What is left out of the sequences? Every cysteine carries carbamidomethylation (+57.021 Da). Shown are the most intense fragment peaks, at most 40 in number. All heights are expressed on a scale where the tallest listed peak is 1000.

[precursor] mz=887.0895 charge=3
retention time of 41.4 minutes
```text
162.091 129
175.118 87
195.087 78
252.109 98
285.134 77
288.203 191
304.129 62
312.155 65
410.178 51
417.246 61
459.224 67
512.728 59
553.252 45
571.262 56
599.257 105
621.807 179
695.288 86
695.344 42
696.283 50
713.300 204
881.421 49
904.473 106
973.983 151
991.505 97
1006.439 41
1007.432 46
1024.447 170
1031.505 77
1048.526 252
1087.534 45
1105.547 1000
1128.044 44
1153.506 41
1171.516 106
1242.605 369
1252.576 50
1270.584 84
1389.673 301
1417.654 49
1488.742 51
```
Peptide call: (ac)-FNTGHNPVDFVFHGGSGSTLEEIR
Est. probability: 0.80
Also possible: none
Measured neutral mass: 2658.247 Da
Peak identities: 175.118 (y1), 288.203 (y2), 417.246 (y3), 904.473 (y8), 991.505 (y9), 1048.526 (y10), 1105.547 (y11), 1242.605 (y12), 621.807 (y12++), 1389.673 (y13), 695.344 (y13++), 1488.742 (y14), 973.983 (y18++), 1128.044 (y21++), 304.129 (b2), 599.257 (b5), 713.300 (b6), 1024.447 (b9), 512.728 (b9++), 1171.516 (b10), 1270.584 (b11), 1417.654 (b12), 1031.505 (y10-NH3), 1087.534 (y11-H2O), 695.288 (b6-H2O), 1006.439 (b9-H2O), 1153.506 (b10-H2O), 1252.576 (b11-H2O), 162.091 (a1), 571.262 (a5), 881.421 (p-NH3+++), 195.087 (int GH), 252.109 (int HN), 285.134 (int FH), 312.155 (int PVD), 410.178 (int NTGH), 459.224 (int PVDF)

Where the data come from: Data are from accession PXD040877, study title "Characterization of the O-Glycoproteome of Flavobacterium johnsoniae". Derived from Flavobacterium johnsoniae UW101. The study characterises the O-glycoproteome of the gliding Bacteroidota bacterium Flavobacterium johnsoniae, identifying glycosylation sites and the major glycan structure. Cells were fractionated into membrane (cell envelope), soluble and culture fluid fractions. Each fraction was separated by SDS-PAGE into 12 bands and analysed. The peptides come from proteins digested with trypsin. The instrument was Orbitrap Fusion Lumos.